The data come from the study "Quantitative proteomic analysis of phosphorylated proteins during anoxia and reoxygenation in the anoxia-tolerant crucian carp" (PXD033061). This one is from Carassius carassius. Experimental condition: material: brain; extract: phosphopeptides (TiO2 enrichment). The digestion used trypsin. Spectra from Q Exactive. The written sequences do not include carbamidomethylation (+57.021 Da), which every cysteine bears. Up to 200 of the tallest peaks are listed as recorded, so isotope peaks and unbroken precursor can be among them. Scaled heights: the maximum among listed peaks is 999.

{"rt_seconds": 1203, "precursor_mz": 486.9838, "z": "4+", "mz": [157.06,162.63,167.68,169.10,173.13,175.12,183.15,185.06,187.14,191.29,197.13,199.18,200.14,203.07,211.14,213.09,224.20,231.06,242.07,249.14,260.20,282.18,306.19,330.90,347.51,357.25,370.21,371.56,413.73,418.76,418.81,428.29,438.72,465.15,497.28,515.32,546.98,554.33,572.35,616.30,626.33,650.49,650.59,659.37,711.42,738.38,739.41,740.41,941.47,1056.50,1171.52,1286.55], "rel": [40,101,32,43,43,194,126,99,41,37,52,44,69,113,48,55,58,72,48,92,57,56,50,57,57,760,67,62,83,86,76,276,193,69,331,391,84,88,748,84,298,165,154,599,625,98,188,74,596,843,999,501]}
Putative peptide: RKPDEISDDDDSGSAPLK
How sure: 99%
Next best: nothing close
Chemical formula: C79H129N23O34; Calculated mass: 1943.9072 Da; Error: -0.6 ppm; Bond coverage: 13 of 17; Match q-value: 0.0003; From protein: Basigin (LOC113040072, A0A6P6J1Z4); Order taken from the database: R1-D4, L17-K18
Peak identities: y2+ at 260.20, y3+ at 357.25, y4+ at 428.29, y5+ at 515.32, y6+ at 572.35, y7+ at 659.37, b4+ at 497.28, b4++ at 249.14, b5+ at 626.33, b6+ at 739.41, b6++ at 370.21, b7++ at 413.73, b8+ at 941.47, b9+ at 1056.50, b10+ at 1171.52, b11+ at 1286.55, y6-H2O+ at 554.33, a6+ at 711.42, int(AP) at 169.10, int(PL-CO) at 183.15, int(SD-H2O) at 185.06, int(SD) at 203.07, int(PL) at 211.14, int(PD) at 213.09, int(DD) at 231.06, int(APL) at 282.18, b6+ isotope at 740.41